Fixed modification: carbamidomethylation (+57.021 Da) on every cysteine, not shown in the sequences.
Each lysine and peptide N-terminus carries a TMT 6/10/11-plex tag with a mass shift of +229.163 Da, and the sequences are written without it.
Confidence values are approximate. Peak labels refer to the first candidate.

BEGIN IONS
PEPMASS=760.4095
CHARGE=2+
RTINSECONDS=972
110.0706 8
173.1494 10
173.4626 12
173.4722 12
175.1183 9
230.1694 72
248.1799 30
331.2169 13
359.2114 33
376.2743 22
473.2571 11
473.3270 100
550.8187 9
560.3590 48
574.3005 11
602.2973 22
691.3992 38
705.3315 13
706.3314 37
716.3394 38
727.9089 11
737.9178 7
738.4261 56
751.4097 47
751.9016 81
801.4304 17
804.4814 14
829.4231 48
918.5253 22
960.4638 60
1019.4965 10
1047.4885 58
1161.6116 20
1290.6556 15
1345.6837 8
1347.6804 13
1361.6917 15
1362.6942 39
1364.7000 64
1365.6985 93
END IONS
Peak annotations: y1 +K (376.27) | y2 +P (473.33) | y3 +S (560.36) | y4 +M (691.40) | y5 +L (804.48) | y6 +N (918.53) | y8 +NE (1161.61) | b1 +E (359.21) | b2 +N (473.26) | b3 +E (602.30) | b4 +N (716.34) | b5 +L (829.42) | b6 +M (960.46) | b7 +S (1047.49) | a1 (331.22) | a3 (574.30) | a5 (801.43) | a7 (1019.50) | p-H2O^2 (751.41) | p-NH3^2 (751.90) | tag ion (230.17)
Best hit: ENENLMSPK (high, 99%)
Molecular formula: C59[13C]8H112N14[15N]2O21S | Calculated mass: 1518.8118 Da | Precursor mass error: -4.8 ppm | Intensity explained: 63% | Bonds covered: 8 of 8 | Protein's organism: Chaetomium thermophilum | Measured neutral mass: 1518.804 Da | Order taken from the database: none

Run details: The sample material stems from Thermochaetoides thermophila. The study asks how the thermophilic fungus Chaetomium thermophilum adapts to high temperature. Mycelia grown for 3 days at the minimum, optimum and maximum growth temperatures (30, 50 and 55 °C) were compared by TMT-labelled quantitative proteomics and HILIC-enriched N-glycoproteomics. Sample conditions: strain: CGMCC 3.17990; material: mycelium; medium: CCM medium; time: 3 days growth; temperature: 30, 50 and 55 °C mixed in one TMT set; fraction: 10. The protease used was trypsin. Run on Q Exactive Plus, fragmented with HCD.